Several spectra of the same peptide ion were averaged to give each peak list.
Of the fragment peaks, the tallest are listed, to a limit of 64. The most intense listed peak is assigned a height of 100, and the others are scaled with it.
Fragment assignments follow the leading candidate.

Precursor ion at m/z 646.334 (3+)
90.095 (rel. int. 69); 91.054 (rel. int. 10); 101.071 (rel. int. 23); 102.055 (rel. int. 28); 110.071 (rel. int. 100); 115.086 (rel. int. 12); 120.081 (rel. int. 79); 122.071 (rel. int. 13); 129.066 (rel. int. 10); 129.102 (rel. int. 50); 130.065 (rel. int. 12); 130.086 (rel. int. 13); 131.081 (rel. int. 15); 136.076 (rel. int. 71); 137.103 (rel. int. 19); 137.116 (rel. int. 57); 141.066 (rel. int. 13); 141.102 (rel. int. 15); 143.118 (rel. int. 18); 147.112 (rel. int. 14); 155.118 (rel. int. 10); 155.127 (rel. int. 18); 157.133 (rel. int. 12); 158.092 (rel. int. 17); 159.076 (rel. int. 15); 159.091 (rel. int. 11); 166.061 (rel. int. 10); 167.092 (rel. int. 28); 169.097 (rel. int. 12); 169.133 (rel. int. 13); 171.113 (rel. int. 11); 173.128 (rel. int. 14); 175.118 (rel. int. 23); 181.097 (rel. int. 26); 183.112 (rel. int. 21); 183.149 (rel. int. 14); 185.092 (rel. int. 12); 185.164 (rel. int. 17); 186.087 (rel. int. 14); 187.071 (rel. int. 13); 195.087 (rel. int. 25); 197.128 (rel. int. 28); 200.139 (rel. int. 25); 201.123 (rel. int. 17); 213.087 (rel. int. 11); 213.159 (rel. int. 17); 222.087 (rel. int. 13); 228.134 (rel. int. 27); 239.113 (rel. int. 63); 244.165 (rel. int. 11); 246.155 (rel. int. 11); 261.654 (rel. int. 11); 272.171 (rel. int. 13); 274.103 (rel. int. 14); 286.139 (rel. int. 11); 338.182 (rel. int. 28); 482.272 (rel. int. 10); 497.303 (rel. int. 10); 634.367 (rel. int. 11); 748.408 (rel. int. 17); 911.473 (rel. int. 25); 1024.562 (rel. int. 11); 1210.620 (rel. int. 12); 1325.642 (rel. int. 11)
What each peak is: imm. Q (101.07), imm. E (102.06), imm. H (110.07), imm. Y (136.08), y1-NH3 (158.09), y1 (175.12), b2 (239.11), b5++ (261.65), internal AVN[Deamidated] (286.14), b3 (338.18)
Possible identities: {"THVLAVN[Deamidated]GEIYN[Deamidated]HQALR": 0.35, "THVLAVN[Deamidated]GEIYNHQALR[Deamidated]": 0.20, "THVLAVN[Deamidated]GEIYNHQ[Deamidated]ALR": 0.20, "THVLAVNGEIYN[Deamidated]HQ[Deamidated]ALR": 0.05}

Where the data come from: The sample under study is from Escherichia coli. The method of fragmentation was HCD.